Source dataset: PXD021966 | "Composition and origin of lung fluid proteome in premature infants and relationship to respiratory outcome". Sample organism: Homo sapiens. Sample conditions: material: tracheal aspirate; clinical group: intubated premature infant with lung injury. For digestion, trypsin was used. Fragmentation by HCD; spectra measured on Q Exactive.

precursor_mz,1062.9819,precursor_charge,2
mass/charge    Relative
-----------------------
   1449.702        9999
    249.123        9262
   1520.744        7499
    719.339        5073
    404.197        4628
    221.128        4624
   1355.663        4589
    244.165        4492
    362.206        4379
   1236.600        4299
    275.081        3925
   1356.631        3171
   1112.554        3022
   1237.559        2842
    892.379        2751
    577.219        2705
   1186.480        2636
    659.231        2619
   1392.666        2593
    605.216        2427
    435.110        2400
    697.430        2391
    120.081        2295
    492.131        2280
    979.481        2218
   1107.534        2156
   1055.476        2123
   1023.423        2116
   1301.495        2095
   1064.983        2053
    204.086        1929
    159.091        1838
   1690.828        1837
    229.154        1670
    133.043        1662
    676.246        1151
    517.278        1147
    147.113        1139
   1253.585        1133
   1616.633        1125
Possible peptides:
  NC(+57.02)C(+57.02)GLAGGVEQFISDIC(+57.02)PK | near certain, 99%
Elemental formula: C88H141N25O30S3
Calculated mass: 2123.9438 Da
Precursor mass error: +2.5 ppm
Cleavages seen: 14 of 18
From protein: CD9 antigen (CD9, P21926)
Residues: 151-169
Observed mass: 2123.949 Da
Peptide ends: one end was not made by the enzyme
Order not fixed by the main ion series: N1-C2, G8-V9, F12-I13, S14-D15
Annotation:
* 147.113 = y1+
* 244.165 = y2+
* 404.197 = y3+
* 517.278 = y4+
* 719.339 = y6+
* 979.481 = y8+
* 1107.534 = y9+
* 1236.600 = y10+
* 1392.666 = y12+
* 1449.702 = y13+
* 1520.744 = y14+
* 1690.828 = y16+
* 275.081 = b2+
* 435.110 = b3+
* 492.131 = b4+
* 605.216 = b5+
* 676.246 = b6+
* 659.231 = b6-NH3+
* 577.219 = a5+
* 120.081 = imm. F
* 133.043 = imm. C(cam)